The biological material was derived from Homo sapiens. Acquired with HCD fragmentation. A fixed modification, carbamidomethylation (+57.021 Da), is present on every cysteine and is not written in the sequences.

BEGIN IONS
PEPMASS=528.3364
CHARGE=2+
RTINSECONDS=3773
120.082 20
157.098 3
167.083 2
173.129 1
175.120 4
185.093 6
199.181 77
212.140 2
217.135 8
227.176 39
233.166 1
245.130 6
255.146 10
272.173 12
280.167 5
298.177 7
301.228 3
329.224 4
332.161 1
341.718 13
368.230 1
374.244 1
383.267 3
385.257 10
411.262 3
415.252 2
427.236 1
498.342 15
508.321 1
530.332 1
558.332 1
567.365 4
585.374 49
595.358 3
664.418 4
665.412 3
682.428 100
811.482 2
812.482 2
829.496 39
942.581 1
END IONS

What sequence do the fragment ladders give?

The neutral mass of the precursor (m/z 528.3364, 2+) is 1054.658 Da.

For the y series, read from the C-terminus and start from water plus a proton (19.018):
y1 175.120: +156.102 = R
y2 272.173: +97.053 = P
y3 385.257: +113.084 = L/I
y4 498.342: +113.085 = L/I
y5 585.374: +87.032 = S
y6 682.428: +97.054 = P
y7 829.496: +147.068 = F
y8 942.581: +113.085 = L/I
Last y ion to whole peptide (MH+): 113.08 = L/I

From a start of one proton (1.007), the b ions read from the N-terminal end:
b2 227.176: +226.169 = a gap consistent with L/I + L/I
b3 374.244: +147.068 = F
b5 558.332: +184.088 = perhaps P + S (order unknown)

The matching peptide is LIFPSLLPR; 1054.654 Da is its calculated mass. Note that the steps do not separate L from I.

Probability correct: 0.99
Fragment matches: 175.120 = y1, 272.173 = y2, 385.257 = y3, 498.342 = y4, 585.374 = y5, 682.428 = y6, 341.718 = y6²⁺, 829.496 = y7, 415.252 = y7²⁺, 942.581 = y8, 227.176 = b2, 374.244 = b3, 558.332 = b5, 255.146 = y2-NH3, 368.230 = y3-NH3, 567.365 = y5-H2O, 664.418 = y6-H2O, 811.482 = y7-H2O, 199.181 = a2, 530.332 = a5, 157.098 = internal PS-CO, 167.083 = internal PS-H2O, 185.093 = internal PS, 217.135 = internal FP-CO, 245.130 = internal FP, 280.167 = internal PSL-H2O, 298.177 = internal PSL, 332.161 = internal FPS, 411.262 = internal PSLL, 120.082 = Imm-F, 812.482 = y7-H2O 13C